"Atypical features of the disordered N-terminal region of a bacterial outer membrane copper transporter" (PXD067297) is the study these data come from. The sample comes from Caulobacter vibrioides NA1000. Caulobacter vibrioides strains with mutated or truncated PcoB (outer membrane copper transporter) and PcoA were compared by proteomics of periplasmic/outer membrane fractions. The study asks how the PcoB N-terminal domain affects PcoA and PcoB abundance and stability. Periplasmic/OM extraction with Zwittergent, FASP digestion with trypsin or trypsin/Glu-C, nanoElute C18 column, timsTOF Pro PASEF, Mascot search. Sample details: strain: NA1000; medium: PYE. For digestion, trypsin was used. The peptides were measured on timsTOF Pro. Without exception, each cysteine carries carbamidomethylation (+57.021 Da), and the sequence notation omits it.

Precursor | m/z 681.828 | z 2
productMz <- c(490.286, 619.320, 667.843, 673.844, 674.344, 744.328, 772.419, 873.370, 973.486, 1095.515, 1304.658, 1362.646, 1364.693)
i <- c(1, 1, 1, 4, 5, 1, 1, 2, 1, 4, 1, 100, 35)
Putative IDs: {"[-17.0265]-QRPTYDEMLAR": "90%"}
Mods: cyclisation to pyroglutamate on the N-terminus
Molecular formula: C58H91N17O19S
Calculated monoisotopic mass: 1361.6398 Da
Protein's organism: Caulobacter vibrioides
Explained peaks:
619.32: y5
744.33: b6
873.37: b7
1095.52: y9
1362.65: prec